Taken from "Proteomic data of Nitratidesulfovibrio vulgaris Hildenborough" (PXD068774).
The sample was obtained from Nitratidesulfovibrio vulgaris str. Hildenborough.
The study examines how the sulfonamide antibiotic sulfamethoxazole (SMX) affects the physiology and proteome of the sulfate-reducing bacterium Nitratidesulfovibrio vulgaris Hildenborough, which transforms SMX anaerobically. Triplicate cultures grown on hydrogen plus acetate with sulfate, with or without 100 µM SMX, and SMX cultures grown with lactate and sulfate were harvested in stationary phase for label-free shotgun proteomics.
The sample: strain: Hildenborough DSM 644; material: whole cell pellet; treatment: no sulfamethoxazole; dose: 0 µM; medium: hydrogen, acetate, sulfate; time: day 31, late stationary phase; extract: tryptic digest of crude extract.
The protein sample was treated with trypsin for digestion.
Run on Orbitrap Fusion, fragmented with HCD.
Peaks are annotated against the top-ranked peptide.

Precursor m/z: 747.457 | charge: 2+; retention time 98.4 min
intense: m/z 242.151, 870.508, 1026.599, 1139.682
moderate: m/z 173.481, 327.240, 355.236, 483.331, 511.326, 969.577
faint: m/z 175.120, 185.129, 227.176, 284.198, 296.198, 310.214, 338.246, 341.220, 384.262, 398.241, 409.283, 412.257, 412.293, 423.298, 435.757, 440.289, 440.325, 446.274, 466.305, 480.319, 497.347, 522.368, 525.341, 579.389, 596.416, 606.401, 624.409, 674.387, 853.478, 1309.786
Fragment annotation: 175.12 -> y1, 185.13 -> b2, 227.18 -> internal-LL, 242.15 -> b3, 284.20 -> internal-GLL, 296.20 -> internal-VPV, 327.24 -> a4, 341.22 -> internal-GLLG, 355.24 -> b4, 435.76 -> y8++, 446.27 -> y4, 497.35 -> a6, 525.34 -> b6, 596.42 -> a7, 606.40 -> b7-H2O, 624.41 -> b7, 674.39 -> y6, 853.48 -> y8-NH3, 870.51 -> y8, 969.58 -> y9, 1026.60 -> y10, 1139.68 -> y11, 1309.79 -> y13
Hits:
#1 LAGLLGVPVVETVAR (prob. 99%)
Elemental formula: C68H120N18O19
Bonds covered: 9 of 14
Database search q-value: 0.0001
Residues whose order the peaks leave open: L1-A2, P8-V9, V10-E11, T12-A14